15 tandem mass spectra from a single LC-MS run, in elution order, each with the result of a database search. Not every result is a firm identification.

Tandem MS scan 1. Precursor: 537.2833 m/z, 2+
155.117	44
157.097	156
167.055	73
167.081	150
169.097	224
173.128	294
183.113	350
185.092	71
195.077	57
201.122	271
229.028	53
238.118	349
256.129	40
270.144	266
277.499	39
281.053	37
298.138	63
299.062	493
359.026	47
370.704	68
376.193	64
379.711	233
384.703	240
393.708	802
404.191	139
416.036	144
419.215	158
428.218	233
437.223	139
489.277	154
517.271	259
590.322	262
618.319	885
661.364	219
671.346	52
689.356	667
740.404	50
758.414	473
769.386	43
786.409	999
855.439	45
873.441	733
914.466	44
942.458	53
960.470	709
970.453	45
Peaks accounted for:
404.191: y3 +NS[+27.9949]R
517.271: y4 +L
618.319: y5 +T
689.356: y6 +A
786.409: y7 +P
393.708: y7 2+
873.441: y8 +S
437.223: y8 2+
960.470: y9 +S
201.122: b2 +LS
671.346: y6-H2O
769.386: y7-NH3
384.703: y7-H2O 2+
428.218: y8-H2O 2+
942.458: y9-H2O
183.113: b2-H2O
270.144: b3-H2O
173.128: a2
157.097: int(SP-CO)
167.081: int(SP-H2O)
169.097: int(PA)
185.092: int(SP)
238.118: int(SPA-H2O)
256.129: int(SPA)
Best candidate: LSSPATLNS[+27.9949]R (55%); else LSSPAT[+27.9949]LNSR (30%)
Species: Sus scrofa

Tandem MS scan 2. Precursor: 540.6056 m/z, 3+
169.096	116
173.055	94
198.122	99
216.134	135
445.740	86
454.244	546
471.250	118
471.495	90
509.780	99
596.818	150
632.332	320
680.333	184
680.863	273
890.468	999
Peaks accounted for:
680.333: y5
890.468: y7 +PI
445.740: y7 2+
509.780: y8 2+ +K
596.818: y10 2+ +SS
632.332: y11 2+ +A
680.863: y12 2+ +P
454.244: y12 3+
173.055: b2 +GD
169.096: int(PA)
198.122: int(SK-H2O)
216.134: int(SK)
Best candidate: GDSPASSKPIS[+27.9949]INYR (85%)
Modifications: formylation on S11 | Elemental formula: C69H110N20O25 | Mass error: -0.1 ppm | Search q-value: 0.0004 | Species: Homo sapiens | Residues whose order the peaks leave open: G1-D2, P9-I10, S11-R15

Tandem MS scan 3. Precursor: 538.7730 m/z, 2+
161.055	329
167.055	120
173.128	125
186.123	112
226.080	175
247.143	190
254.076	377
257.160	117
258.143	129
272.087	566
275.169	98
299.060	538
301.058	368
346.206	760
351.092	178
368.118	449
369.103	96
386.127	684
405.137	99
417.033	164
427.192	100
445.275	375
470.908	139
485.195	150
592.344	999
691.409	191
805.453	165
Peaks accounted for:
275.169: y2 +QK
346.206: y3 +A
445.275: y4 +V
592.344: y5 +F
691.409: y6 +V
805.453: y7 +N
272.087: b2 +[+27.9949]-DQ
386.127: b3 +N
485.195: b4 +V
257.160: y2-H2O
258.143: y2-NH3
254.076: b2-H2O
368.118: b3-H2O
369.103: b3-NH3
247.143: int(VF)
Best candidate: [+27.9949]-DQNVFVAQK (85%)
Modifications: formylation on the N-terminus | Elemental formula: C47H73N13O16 | Mass error: +1.5 ppm | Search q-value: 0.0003 | Species: Homo sapiens | Residues whose order the peaks leave open: D1-Q2, Q8-K9

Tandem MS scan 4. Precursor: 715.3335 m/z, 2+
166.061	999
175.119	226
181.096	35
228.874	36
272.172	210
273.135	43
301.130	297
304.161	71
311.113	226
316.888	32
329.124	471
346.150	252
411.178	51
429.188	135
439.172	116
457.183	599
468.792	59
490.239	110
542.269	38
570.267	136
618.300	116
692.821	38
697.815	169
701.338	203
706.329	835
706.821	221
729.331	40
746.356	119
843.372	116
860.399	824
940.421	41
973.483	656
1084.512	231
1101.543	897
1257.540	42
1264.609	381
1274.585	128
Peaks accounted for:
175.119: y1 +R
304.161: y2 +E
490.239: y3 +W
618.300: y4 +Q
746.356: y5 +Q
860.399: y6 +N
973.483: y7 +I
1101.543: y8 +Q
1264.609: y9 +Y
166.061: b1 +[+27.9949]-H
329.124: b2 +Y
457.183: b3 +Q
570.267: b4 +I
940.421: b7 +NQQ
729.331: y5-NH3
843.372: y6-NH3
1084.512: y8-NH3
542.269: y8-H2O 2+
311.113: b2-H2O
439.172: b3-H2O
301.130: a2
429.188: a3
706.329: prec-H2O 2+
706.821: prec-NH3 2+
Best candidate: [+27.9949]-HYQINQQWER (90%)
Modifications: formylation on the N-terminus | Elemental formula: C63H88N20O19 | Mass error: -0.7 ppm | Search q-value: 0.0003 | Species: Homo sapiens | Residues whose order the peaks leave open: none

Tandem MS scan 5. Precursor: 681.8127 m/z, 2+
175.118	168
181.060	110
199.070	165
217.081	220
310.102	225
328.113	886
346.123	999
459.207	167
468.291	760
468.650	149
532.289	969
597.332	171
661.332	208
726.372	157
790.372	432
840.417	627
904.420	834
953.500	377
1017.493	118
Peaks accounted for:
175.118: y1 +R
532.289: y4 +PLM[+15.9949]
661.332: y5 +E
790.372: y6 +E
904.420: y7 +N
1017.493: y8 +L
217.081: b2 +[+27.9949]-ST
346.123: b3 +E
459.207: b4 +L
468.291: y4-CH4SO
597.332: y5-CH4SO
726.372: y6-CH4SO
840.417: y7-CH4SO
953.500: y8-CH4SO
199.070: b2-H2O
328.113: b3-H2O
Best candidate: [+27.9949]-STELNEEPLM[+15.9949]R (70%); else [+27.9949]-STELNEEP[+15.9949]LMR (15%)
Species: Homo sapiens

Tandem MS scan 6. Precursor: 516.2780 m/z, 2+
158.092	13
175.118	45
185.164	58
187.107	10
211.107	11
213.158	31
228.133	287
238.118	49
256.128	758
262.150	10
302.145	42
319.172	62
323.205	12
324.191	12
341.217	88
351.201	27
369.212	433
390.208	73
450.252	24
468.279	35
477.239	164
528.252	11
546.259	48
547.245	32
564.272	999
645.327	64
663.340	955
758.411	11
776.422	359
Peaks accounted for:
175.118: y1 +R
262.150: y2 +S
319.172: y3 +G
390.208: y4 +A
477.239: y5 +S
564.272: y6 +S
663.340: y7 +V
776.422: y8 +L
256.128: b2 +[+27.9949]-NI
369.212: b3 +L
468.279: b4 +V
158.092: y1-NH3
302.145: y3-NH3
546.259: y6-H2O
547.245: y6-NH3
645.327: y7-H2O
758.411: y8-H2O
238.118: b2-H2O
351.201: b3-H2O
228.133: a2
341.217: a3
185.164: int(LV-CO)
187.107: int(VS)
213.158: int(LV)
Best candidate: [+27.9949]-NILVSSAGSR (85%)
Modifications: formylation on the N-terminus | Elemental formula: C42H74N14O16 | Mass error: +0.7 ppm | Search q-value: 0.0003 | Species: Homo sapiens | Residues whose order the peaks leave open: N1-I2

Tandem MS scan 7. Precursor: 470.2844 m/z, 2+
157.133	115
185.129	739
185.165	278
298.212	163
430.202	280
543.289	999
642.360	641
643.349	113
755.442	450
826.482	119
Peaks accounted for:
430.202: y4
543.289: y5 +I
642.360: y6 +V
755.442: y7 +L
826.482: y8 +A
185.129: b2 +IA
298.212: b3 +L
157.133: a2
Best candidate: IALVITD[-18.0106]GR (50%); else IALVIT[-18.0106]DGR (40%)
Species: Homo sapiens

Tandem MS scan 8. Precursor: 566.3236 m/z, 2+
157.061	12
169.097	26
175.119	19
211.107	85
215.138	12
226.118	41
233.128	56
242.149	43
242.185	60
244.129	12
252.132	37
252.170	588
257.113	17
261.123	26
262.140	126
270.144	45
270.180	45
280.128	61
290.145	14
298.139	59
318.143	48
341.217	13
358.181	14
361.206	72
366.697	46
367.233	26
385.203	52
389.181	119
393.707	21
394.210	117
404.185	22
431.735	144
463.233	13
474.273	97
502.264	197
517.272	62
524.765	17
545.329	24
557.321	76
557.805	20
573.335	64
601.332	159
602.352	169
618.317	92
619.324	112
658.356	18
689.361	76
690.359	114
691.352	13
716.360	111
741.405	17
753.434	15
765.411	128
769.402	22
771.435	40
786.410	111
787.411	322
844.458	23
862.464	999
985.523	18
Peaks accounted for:
262.140: y2 +DK
361.206: y3 +V
545.329: y5 +AL
602.352: y6 +G
765.411: y7 +Y
862.464: y8 +P
431.735: y8 2+
270.180: b2 +[+27.9949]-LK
367.233: b3 +P
658.356: b6 +YGA
771.435: b7 +L
985.523: b9 +VD
244.129: y2-H2O
844.458: y8-H2O
252.170: b2-H2O
753.434: b7-H2O
242.185: a2
557.321: prec-H2O 2+
557.805: prec-NH3 2+
233.128: int(PY-CO)
242.149: int(GAL)
261.123: int(PY)
318.143: int(PYG)
341.217: int(GALV)
389.181: int(PYGA)
502.264: int(PYGAL)
601.332: int(PYGALV)
Best candidate: [+27.9949]-LKPYGALVDK (85%)
Modifications: formylation on the N-terminus | Elemental formula: C53H86N12O15 | Mass error: -0.8 ppm | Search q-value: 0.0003 | Species: Homo sapiens | Residues whose order the peaks leave open: L1-K2

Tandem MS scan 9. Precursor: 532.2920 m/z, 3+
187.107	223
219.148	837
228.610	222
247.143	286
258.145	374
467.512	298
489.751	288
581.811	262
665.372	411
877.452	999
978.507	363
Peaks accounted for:
665.372: y5
877.452: y7 +PD
978.507: y8 +T
489.751: y8 2+
581.811: y10 2+ +AI
247.143: b2 +VF
219.148: a2
187.107: int(SV)
258.145: int(SVA)
Best candidate: VFSVAITPDHLE[+14.0157]PR (35%)

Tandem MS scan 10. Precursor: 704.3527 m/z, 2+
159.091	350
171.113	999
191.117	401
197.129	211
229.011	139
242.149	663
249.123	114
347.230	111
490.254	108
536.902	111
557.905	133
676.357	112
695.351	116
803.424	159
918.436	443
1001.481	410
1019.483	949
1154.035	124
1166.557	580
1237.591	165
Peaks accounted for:
490.254: y4
803.424: y7 +VDV
918.436: y8 +D
1019.483: y9 +T
1166.557: y10 +F
1237.591: y11 +A
171.113: b2 +GL
242.149: b3 +A
1001.481: y9-H2O
695.351: prec-H2O 2+
249.123: int(FT)
Best candidate: GLAFTDVDVDS[+27.9949]IK (60%)

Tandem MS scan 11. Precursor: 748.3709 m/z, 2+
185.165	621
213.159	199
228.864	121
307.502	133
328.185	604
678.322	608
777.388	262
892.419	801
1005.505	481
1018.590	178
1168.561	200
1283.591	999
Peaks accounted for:
678.322: y6
777.388: y7 +V
892.419: y8 +D
1005.505: y9 +L
1168.561: y10 +Y
1283.591: y11 +D
213.159: b2 +LV
328.185: b3 +D
185.165: a2
Best candidate: LVDYLDVGFD[-18.0106]TTR (35%); else LVDYLDVGFDT[-18.0106]TR (25%); else LVDYLDVGFDTT[-18.0106]R (25%)
Species: Homo sapiens

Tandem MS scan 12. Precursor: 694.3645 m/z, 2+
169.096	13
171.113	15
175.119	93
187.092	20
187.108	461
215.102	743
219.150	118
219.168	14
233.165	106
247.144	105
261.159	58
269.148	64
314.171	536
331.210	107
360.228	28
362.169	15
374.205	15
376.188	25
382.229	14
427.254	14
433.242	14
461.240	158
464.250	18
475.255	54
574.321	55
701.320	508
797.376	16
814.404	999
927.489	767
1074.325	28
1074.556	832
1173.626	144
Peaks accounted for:
175.119: y1 +R
331.210: y3 +GV
701.320: y7
814.404: y8 +L
927.489: y9 +L
464.250: y9 2+
1074.556: y10 +F
1173.626: y11 +V
215.102: b2 +DV
314.171: b3 +V
461.240: b4 +F
574.321: b5 +L
797.376: y8-NH3
187.108: a2
433.242: a4
219.150: int(VF-CO)
233.165: int(FL-CO)
247.144: int(VF)
261.159: int(FL)
360.228: int(VFL)
Best candidate: DVVFLLD[-18.0106]GSEGVR (60%); else DVVFLLDGSE[-18.0106]GVR (15%); else DVVFLLDGS[-18.0106]EGVR (15%)
Species: Homo sapiens

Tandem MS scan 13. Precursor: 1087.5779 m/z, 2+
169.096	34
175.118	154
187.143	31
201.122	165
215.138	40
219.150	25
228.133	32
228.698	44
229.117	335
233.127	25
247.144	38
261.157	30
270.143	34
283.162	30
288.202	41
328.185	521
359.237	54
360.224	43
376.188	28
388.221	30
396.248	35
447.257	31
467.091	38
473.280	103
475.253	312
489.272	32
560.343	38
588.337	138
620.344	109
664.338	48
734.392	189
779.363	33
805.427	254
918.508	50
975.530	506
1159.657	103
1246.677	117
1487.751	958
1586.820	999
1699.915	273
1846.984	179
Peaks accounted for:
175.118: y1 +R
288.202: y2 +I
359.237: y3 +A
473.280: y4 +N
620.344: y5 +F
734.392: y6 +N
805.427: y7 +A
918.508: y8 +L
975.530: y9 +G
1159.657: y11 +AL
1246.677: y12 +S
1487.751: y15 +D[-18.0106]GS
1586.820: y16 +V
1699.915: y17 +L
1846.984: y18 +F
229.117: b2 +DI
328.185: b3 +V
475.253: b4 +F
588.337: b5 +L
201.122: a2
447.257: a4
560.343: a5
219.150: int(VF-CO)
247.144: int(VF)
261.157: int(FL)
360.224: int(IVF)
Best candidate: DIVFLVD[-18.0106]GSSALGLANFNAIR (70%); else DIVFLVDGS[-18.0106]SALGLANFNAIR (15%)
Species: Homo sapiens

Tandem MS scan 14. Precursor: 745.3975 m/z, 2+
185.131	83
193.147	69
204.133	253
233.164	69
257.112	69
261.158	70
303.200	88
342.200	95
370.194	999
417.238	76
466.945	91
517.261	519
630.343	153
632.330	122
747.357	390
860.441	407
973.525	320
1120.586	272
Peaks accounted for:
204.133: y2 +GK
303.200: y3 +V
417.238: y4 +N
632.330: y7 +GSA
747.357: y8 +D
860.441: y9 +L
973.525: y10 +L
1120.586: y11 +F
257.112: b2 +[+27.9949]-DI
370.194: b3 +I
517.261: b4 +F
630.343: b5 +L
342.200: a3
233.164: int(IF-CO)
261.158: int(IF)
Best candidate: [+27.9949]-DIIFLLDGSANVGK (90%)
Modifications: formylation on the N-terminus | Elemental formula: C67H108N16O22 | Mass error: -1.3 ppm | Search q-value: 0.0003 | Species: Homo sapiens | Residues whose order the peaks leave open: D1-I2, G8-A10, G13-K14

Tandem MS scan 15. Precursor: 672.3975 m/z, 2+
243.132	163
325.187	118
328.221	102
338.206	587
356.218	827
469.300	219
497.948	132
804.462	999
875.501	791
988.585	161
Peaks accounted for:
804.462: y7
875.501: y8 +A
988.585: y9 +L
243.132: b2 +[+27.9949]-LT
356.218: b3 +L
469.300: b4 +L
338.206: b3-H2O
328.221: a3
325.187: int(PLN)
Best candidate: [+27.9949]-LTLLAPLNSVFK (40%)

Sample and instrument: The sample material stems from Homo sapiens. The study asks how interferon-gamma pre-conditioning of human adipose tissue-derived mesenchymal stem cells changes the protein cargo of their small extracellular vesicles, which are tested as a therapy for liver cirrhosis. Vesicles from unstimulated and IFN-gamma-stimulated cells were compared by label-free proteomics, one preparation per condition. Passage 4 cells conditioned serum-free 48 h; supernatant cleared, 0.22 µm filtered, ultracentrifuged at 210,000 g and PBS-washed; DTT/iodoacetamide, trypsin digestion; nanoLC (L-column2 ODS, 50 cm) on Q Exactive Plus, Mascot and Scaffold spectral counting. The protease here was trypsin.